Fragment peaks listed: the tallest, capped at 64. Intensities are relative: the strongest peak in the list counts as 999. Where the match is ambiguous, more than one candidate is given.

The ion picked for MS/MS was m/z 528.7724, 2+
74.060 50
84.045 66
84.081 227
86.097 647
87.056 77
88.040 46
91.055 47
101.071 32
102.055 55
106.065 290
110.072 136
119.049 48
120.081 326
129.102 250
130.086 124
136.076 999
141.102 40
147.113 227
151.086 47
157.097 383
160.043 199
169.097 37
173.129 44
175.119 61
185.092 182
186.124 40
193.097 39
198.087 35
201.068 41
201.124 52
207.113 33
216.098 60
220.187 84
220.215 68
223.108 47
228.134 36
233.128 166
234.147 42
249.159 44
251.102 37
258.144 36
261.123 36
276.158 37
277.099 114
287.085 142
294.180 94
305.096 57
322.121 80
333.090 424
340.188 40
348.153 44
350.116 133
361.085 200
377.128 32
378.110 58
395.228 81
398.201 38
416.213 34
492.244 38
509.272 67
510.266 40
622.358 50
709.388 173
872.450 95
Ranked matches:
1. SPYSLNTFK (very high, 99%)
Molecular formula: C49H73N11O15; Error: +1.4 ppm; Intensity explained: 62%; Backbone bonds with an ion: 7 of 8; Source protein: HECT-type E3 ubiquitin transferase (PF3D7_0826100, Q8IB94); Location: 4522-4530; Precursor neutral mass: 1055.530 Da
Assignments:
74.06: immonium T
84.08: immonium K-17
86.10: immonium L/I
87.06: immonium N
120.08: immonium F
129.10: y1-18
130.09: y1-17
136.08: immonium Y
147.11: y1
157.10: a2
173.13: internal SL-28
185.09: b2
198.09: internal NT-18
201.12: internal SL
216.10: internal NT
223.11: internal YS-28
228.13: internal LN
233.13: internal PY-28
251.10: internal YS
261.12: internal PY
294.18: y2
348.15: b3
395.23: y3
416.21: internal SLNT
492.24: y4-17
509.27: y4
622.36: y5
709.39: y6
872.45: y7

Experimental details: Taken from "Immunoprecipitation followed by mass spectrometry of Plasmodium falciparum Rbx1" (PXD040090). Material from Plasmodium falciparum 3D7 was analysed. Sample conditions: genotype: episomal PfRbx1-myc expression; treatment: Myc-Trap immunoprecipitation; extract: anti-Myc immunoprecipitate eluate. Digest: trypsin. Spectra were recorded on Q Exactive HF using HCD fragmentation.